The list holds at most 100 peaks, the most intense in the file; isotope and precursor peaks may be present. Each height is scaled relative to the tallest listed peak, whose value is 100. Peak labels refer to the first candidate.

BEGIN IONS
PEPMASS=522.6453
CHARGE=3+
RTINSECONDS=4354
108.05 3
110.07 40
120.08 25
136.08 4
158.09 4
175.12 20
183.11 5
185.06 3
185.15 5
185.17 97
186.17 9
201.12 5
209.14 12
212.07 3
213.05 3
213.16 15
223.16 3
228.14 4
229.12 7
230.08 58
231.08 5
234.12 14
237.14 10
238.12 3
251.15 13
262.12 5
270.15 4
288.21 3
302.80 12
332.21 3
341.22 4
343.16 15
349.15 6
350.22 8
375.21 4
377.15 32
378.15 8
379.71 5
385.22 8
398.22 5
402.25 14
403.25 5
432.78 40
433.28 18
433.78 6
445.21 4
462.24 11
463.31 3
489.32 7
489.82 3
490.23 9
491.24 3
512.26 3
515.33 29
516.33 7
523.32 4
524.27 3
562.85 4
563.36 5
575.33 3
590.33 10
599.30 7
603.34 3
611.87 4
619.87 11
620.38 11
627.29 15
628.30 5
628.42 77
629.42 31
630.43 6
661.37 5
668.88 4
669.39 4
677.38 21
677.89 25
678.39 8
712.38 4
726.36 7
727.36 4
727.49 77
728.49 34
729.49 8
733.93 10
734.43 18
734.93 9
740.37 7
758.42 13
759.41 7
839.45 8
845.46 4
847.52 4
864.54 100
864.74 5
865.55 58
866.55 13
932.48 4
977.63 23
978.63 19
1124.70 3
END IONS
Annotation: y1 at 175.12; y2 at 288.21; y3 at 402.25; y4 at 515.33; y5 at 628.42; y6 at 727.49; y7 at 864.54; y7++ at 432.78; y8 at 977.63; y8++ at 489.32; y9 at 1124.70; y9++ at 562.85; y10++ at 619.87; y11++ at 677.38; y12++ at 733.93; b2 at 213.16; b7 at 839.45; y1-NH3 at 158.09; y3-NH3 at 385.22; y7-NH3 at 847.52; y11-NH3++ at 668.88; a2 at 185.17; internal LD-CO at 201.12; internal HV-CO at 209.14; internal LH-CO at 223.16; internal IN at 228.14; internal LD at 229.12; internal DN at 230.08; internal NF-CO at 234.12; internal HV at 237.14; internal LH at 251.15; internal NF at 262.12; internal LIN at 341.22; internal LDN at 343.16; internal LHV at 350.22; internal NFL at 375.21; internal DNF at 377.15; internal FLH at 398.22; internal LDNF at 490.23; Imm-H at 110.07; Imm-F at 120.08; a2 13C at 186.17; internal DN 13C at 231.08; internal DNF 13C at 378.15; y3 13C at 403.25; y7++ 13C at 433.28; y7++ 13C2 at 433.78; y8++ 13C at 489.82; y4 13C at 516.33; y9++ 13C at 563.36; y10++ 13C at 620.38; y5 13C at 629.42; y5 13C2 at 630.43; y11++ 13C at 677.89; y11++ 13C2 at 678.39; y6 13C at 728.49; y6 13C2 at 729.49; y12++ 13C at 734.43; y12++ 13C2 at 734.93; y7 13C at 865.55; y7 13C2 at 866.55; y8 13C at 978.63
Best match: VLDNFLHVLINIR (high, 99%)
Mods: none
Molecular formula: C73H120N20O18
Share of listed intensity explained: 85%
Cleavages seen: 12 of 12
From protein: Protein-serine/threonine kinase (Pdk3, A6IPZ9)
Position in protein: 104-116
Taxon: Rattus norvegicus
Neutral mass: 1564.914 Da
Residues whose order the peaks leave open: none

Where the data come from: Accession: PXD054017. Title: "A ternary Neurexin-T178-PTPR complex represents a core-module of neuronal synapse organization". The study's record names Mus musculus and Rattus norvegicus. Protease for the digest: trypsin. The experiment used HCD for fragmentation.